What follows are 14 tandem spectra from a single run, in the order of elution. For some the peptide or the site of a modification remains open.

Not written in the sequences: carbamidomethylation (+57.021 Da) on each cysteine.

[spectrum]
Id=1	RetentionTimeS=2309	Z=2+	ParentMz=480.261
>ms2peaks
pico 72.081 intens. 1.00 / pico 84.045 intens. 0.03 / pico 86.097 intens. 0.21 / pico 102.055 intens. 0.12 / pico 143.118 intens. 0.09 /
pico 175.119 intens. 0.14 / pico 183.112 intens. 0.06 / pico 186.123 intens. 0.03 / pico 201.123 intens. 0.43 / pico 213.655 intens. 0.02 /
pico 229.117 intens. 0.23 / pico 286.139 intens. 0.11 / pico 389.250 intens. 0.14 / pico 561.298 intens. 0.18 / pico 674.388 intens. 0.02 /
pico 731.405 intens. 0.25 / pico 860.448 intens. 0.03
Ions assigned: 175.119 is y1, 389.250 is y3, 561.298 is y5, 674.388 is y6, 731.405 is y7, 860.448 is y8, 229.117 is b2, 286.139 is b3, 201.123 is a2, 72.081 is immonium V, 84.045 is immonium E-H2O, 86.097 is immonium L/I, 102.055 is immonium E
Peptide candidates:
1. VEGIGDTIR (confidence 0.99)
Molecular formula: C40H70N12O15; Measured neutral mass: 958.507 Da

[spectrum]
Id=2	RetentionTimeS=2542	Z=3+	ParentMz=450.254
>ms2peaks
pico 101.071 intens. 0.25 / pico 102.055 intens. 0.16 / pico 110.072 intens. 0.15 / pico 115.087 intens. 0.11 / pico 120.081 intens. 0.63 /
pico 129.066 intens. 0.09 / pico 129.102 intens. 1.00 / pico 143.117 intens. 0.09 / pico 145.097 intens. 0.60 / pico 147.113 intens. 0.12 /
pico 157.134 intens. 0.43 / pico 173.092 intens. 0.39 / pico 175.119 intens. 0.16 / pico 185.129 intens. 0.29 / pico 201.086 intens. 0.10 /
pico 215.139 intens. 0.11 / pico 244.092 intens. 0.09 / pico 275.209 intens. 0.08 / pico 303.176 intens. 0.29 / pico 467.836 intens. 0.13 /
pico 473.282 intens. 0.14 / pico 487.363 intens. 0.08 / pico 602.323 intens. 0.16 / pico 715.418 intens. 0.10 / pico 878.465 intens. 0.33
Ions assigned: 147.113 is y1, 275.209 is y2, 487.363 is y4, 173.092 is b2, 129.102 is y1-H2O, 145.097 is a2, 102.055 is immonium E, 120.081 is immonium F
Peptide candidates:
1. TAAENEFVVLKK (confidence 0.90)
Molecular formula: C61H101N15O19; Measured neutral mass: 1347.740 Da

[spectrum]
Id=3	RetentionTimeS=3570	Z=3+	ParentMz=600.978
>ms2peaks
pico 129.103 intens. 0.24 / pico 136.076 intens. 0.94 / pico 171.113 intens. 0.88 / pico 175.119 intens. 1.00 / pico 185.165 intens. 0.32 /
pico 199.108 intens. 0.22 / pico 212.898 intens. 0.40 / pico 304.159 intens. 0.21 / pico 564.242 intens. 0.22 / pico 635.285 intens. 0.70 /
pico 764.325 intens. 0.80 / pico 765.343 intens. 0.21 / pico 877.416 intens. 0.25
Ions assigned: 175.119 is y1, 304.159 is y2, 564.242 is y4, 635.285 is y5, 764.325 is y6, 877.416 is y7, 199.108 is b2, 171.113 is a2
Peptide candidates:
1. TPPKTQSALLEAMEER (confidence 0.90)
Molecular formula: C76H129N21O27S; Measured neutral mass: 1799.912 Da

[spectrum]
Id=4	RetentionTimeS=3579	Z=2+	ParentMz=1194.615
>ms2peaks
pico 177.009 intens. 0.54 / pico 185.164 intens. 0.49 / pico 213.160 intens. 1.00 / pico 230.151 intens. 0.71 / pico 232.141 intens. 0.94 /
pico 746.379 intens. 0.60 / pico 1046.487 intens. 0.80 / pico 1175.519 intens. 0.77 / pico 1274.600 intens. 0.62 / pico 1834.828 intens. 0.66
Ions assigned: 232.141 is y2, 746.379 is y7, 1046.487 is y11, 1175.519 is y12, 1274.600 is y13, 213.160 is b2, 185.164 is a2, 230.151 is internal-TK
Peptide candidates:
1. VIITKDETTIVEGAGDSGQIEGR (confidence 0.90)
Molecular formula: C100H170N28O39; Measured neutral mass: 2387.215 Da

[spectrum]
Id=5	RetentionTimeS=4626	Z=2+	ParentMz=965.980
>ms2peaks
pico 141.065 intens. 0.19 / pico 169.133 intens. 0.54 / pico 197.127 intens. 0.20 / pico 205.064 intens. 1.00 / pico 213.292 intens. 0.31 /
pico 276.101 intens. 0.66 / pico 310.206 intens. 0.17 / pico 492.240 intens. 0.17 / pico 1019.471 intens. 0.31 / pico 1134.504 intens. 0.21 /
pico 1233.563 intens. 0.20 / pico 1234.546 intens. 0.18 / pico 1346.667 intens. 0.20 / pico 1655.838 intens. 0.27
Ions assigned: 492.240 is y4, 1019.471 is y10, 1134.504 is y11, 1233.563 is y12, 1346.667 is y13, 1655.838 is y16, 205.064 is b2, 276.101 is b3, 141.065 is b2-CH4SO, 169.133 is internal-PV-CO, 197.127 is internal-PV
Peptide candidates:
1. M[Oxidation]GAPVLLVDGAGNLDESTR (confidence 0.90)
Molecular formula: C80H135N23O30S; Measured neutral mass: 1929.945 Da

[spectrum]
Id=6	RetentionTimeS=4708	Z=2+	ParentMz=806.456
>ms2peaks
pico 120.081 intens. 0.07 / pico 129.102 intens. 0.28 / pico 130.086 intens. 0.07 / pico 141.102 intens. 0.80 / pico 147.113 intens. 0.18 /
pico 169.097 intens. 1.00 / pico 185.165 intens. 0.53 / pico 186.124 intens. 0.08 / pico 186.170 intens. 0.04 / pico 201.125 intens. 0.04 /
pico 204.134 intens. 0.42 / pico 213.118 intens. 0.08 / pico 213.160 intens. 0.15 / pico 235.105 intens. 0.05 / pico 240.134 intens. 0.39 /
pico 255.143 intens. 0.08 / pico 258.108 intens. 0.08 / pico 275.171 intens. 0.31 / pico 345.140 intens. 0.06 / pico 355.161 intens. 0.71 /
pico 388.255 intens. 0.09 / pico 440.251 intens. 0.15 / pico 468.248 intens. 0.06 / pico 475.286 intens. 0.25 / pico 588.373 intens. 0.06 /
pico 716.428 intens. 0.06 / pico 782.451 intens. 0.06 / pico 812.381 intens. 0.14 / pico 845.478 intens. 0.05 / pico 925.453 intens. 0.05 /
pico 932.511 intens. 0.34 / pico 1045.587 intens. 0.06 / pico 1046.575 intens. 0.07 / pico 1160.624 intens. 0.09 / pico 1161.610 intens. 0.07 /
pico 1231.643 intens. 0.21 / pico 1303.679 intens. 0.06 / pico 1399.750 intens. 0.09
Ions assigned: 147.113 is y1, 204.134 is y2, 275.171 is y3, 388.255 is y4, 475.286 is y5, 588.373 is y6, 716.428 is y7, 845.478 is y8, 932.511 is y9, 1045.587 is y10, 1160.624 is y11, 1231.643 is y12, 1399.750 is y14, 213.160 is b2, 129.102 is y1-H2O, 130.086 is y1-NH3, 186.124 is y2-H2O, 185.165 is a2, 141.102 is internal-PA-CO, 169.097 is internal-PA, 201.125 is internal-LS, 240.134 is internal-PAA, 258.108 is internal-EQ, 345.140 is internal-SEQ, 355.161 is internal-PAAD, 468.248 is internal-PAADL, 186.170 is a2 13C
Peptide candidates:
1. VIPAADLSEQISLAGK (confidence 0.90)
Molecular formula: C71H122N18O24; Measured neutral mass: 1610.897 Da

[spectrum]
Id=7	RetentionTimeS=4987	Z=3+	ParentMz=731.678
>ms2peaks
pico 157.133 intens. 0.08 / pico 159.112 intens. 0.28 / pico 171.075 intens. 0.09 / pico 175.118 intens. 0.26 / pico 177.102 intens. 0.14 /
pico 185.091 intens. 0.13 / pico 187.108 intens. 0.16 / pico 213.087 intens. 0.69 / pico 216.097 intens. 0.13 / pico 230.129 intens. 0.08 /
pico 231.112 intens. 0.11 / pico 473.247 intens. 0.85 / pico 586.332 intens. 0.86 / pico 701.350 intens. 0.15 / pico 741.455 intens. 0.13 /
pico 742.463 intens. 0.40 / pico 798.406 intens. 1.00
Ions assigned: 175.118 is y1, 473.247 is y4, 586.332 is y5, 701.350 is y6, 798.406 is y7, 216.097 is b3, 185.091 is internal-PS, 213.087 is internal-PD
Peptide candidates:
1. SAGFNTALGDEGGFAPDLPSNR (confidence 0.90)
Molecular formula: C94H141N27O34; Measured neutral mass: 2192.012 Da

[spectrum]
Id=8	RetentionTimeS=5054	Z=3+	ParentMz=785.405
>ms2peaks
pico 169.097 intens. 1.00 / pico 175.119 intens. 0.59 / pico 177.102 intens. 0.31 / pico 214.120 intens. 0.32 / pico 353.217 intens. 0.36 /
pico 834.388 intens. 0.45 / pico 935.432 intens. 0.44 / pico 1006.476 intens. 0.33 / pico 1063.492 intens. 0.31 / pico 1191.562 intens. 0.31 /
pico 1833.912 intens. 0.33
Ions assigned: 175.119 is y1, 834.388 is y7, 935.432 is y8, 1006.476 is y9, 1063.492 is y10, 1191.562 is y12, 169.097 is internal-PA, 353.217 is internal-AAIP
Peptide candidates:
1. GDVAAAAAAIPAIAGAGATTQDDVTR (confidence 0.60)
2. anything else (confidence 0.40)
Measured neutral mass: 2353.193 Da

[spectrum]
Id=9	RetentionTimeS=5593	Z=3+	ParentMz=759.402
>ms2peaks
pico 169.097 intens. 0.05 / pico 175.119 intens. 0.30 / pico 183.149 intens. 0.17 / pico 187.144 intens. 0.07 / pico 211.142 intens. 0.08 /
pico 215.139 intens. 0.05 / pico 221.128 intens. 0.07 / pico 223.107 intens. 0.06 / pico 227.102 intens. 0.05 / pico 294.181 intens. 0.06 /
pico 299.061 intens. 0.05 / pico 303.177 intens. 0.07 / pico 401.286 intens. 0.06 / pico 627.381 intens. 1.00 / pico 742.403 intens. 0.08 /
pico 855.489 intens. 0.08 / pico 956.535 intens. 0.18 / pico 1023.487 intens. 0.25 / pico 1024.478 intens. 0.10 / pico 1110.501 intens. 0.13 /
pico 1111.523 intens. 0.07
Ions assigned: 175.119 is y1, 401.286 is y3, 627.381 is y5, 742.403 is y6, 855.489 is y7, 956.535 is y8, 1023.487 is b9, 1110.501 is b10, 223.107 is a2, 169.097 is internal-PA, 183.149 is internal-PL-CO, 187.144 is internal-LT-CO, 211.142 is internal-PL, 215.139 is internal-LT, 227.102 is internal-PE
Peptide candidates:
1. YSLGRYPADSPLTLDPELLR (confidence 0.90)
Molecular formula: C103H162N26O32; Measured neutral mass: 2275.184 Da

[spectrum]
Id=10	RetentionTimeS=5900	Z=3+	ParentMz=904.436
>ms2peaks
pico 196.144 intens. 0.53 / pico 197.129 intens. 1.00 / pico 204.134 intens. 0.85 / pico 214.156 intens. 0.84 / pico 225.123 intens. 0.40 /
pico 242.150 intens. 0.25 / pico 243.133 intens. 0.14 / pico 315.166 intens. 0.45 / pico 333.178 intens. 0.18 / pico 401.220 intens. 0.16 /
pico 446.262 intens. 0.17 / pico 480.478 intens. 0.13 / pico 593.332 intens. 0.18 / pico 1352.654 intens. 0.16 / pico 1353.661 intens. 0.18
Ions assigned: 204.134 is y2, 333.178 is y3, 446.262 is y4, 593.332 is y5, 242.150 is b2, 315.166 is y3-H2O, 225.123 is b2-NH3, 214.156 is a2, 243.133 is internal-LE
Peptide candidates:
1. QLGFTDDQFGHISTGGGASLEFLEGK (confidence 0.60)
2. anything else (confidence 0.40)
Measured neutral mass: 2710.286 Da

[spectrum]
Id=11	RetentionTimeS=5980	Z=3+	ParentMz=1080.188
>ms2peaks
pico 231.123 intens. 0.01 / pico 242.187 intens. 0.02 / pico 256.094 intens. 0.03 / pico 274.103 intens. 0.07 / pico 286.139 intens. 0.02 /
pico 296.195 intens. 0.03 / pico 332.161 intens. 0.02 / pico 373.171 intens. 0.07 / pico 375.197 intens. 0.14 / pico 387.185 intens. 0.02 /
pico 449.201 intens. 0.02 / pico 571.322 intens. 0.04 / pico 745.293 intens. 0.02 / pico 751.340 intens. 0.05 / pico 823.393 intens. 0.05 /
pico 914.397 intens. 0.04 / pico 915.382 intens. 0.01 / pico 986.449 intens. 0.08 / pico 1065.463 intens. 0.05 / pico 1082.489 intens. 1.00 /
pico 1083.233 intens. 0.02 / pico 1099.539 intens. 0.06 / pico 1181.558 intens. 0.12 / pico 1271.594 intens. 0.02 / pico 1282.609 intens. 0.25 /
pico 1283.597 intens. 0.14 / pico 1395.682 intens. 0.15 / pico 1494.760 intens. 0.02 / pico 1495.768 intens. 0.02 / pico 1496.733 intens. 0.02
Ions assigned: 375.197 is y3, 751.340 is y6, 914.397 is y7, 1082.489 is y9, 1181.558 is y10, 1282.609 is y11, 1395.682 is y12, 1494.760 is y13, 242.187 is b2, 823.393 is b7, 986.449 is b8, 1099.539 is b9, 1271.594 is b11, 1065.463 is y9-NH3, 256.094 is internal-GDT-H2O, 274.103 is internal-GDT, 286.139 is internal-LGD, 332.161 is internal-PAY, 373.171 is internal-GDTV, 387.185 is internal-LGDT, 449.201 is internal-YLGD, 1495.768 is y13 13C
Peptide candidates:
1. LKHDAEEYLGDTVSDAVITVPAYFNDAER (confidence 0.90)
Molecular formula: C143H216N36O50; Measured neutral mass: 3237.542 Da

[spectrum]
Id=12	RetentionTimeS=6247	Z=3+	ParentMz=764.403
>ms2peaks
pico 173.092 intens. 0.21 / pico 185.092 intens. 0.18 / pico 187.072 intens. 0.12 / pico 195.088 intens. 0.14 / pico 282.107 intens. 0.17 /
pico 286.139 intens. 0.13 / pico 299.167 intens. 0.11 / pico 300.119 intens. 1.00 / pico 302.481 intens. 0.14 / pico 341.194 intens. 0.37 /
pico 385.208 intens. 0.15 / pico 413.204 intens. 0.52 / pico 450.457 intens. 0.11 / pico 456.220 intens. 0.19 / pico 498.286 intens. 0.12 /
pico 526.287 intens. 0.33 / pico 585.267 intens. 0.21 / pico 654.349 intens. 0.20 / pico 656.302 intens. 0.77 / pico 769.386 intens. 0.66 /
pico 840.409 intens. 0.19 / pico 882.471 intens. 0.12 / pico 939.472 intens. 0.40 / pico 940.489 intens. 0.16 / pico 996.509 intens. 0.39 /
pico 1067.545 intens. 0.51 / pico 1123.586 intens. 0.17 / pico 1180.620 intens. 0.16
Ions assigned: 341.194 is y3, 456.220 is y4, 585.267 is y5, 656.302 is y6, 769.386 is y7, 882.471 is y8, 996.509 is y9, 1067.545 is y10, 1180.620 is y11, 173.092 is b2, 185.092 is internal-PS, 187.072 is internal-GE, 195.088 is internal-GH, 282.107 is internal-PSD-H2O, 286.139 is internal-GEV, 300.119 is internal-PSD, 413.204 is internal-PSDL, 526.287 is internal-PSDLL, 654.349 is internal-PSDLLQ
Peptide candidates:
1. TAPSDLLQGEVLANLIAEDGHK (confidence 0.90)
Molecular formula: C99H163N27O35; Measured neutral mass: 2290.187 Da

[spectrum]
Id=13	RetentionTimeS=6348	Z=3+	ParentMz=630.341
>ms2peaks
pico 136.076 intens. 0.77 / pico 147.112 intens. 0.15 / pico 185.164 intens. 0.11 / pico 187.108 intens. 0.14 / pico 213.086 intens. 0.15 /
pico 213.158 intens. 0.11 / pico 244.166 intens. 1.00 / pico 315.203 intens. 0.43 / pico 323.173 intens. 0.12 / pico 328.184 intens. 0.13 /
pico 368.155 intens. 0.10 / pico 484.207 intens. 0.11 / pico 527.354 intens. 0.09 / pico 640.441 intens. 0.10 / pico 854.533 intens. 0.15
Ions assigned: 147.112 is y1, 244.166 is y2, 315.203 is y3, 527.354 is y5, 640.441 is y6, 854.533 is y8, 368.155 is b3, 185.164 is internal-VI-CO, 213.086 is internal-PD, 213.158 is internal-VI, 328.184 is internal-DVI, 484.207 is internal-PDGVD, 136.076 is immonium Y
Peptide candidates:
1. FGYIDAPDGVDVILVAPK (confidence 0.90)
Molecular formula: C89H137N19O26; Measured neutral mass: 1888.001 Da

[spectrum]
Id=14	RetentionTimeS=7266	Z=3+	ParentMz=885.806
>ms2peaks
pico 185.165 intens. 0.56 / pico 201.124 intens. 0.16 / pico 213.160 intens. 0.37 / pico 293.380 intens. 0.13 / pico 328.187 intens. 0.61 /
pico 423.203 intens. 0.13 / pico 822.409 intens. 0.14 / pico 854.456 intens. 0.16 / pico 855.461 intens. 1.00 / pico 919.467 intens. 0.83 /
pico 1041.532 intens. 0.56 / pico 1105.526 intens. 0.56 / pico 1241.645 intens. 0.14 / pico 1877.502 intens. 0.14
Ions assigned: 423.203 is y3, 822.409 is y7, 919.467 is y8, 1105.526 is y10, 213.160 is b2, 328.187 is b3, 854.456 is b9, 1041.532 is y10-CH4SO, 1241.645 is y12-CH4SO, 185.165 is a2, 201.124 is internal-SI
Peptide candidates:
1. IVDIGEAVGIIAAQSIGEPGTQLTM[Oxidation]R (confidence 0.45)
2. LVDIGEAVGIIAAQSIGEPGTQLTM[Oxidation]R (confidence 0.45)
Leucine and isoleucine cannot be told apart here.
Measured neutral mass: 2654.396 Da

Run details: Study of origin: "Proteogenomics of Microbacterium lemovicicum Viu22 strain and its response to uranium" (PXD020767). The sample derives from Microbacterium sp. LEw-1055. Shotgun proteomics of the bacterium Microbacterium lemovicicum Viu22 exposed to 10 µM uranyl nitrate versus an untreated control, sampled at 30 min, 4 h and 24 h. Proteins were identified against a database derived from the strain's complete genome. Conditions of this sample: strain: Viu22. The peptides result from digestion with trypsin. Data were collected on Q Exactive HF.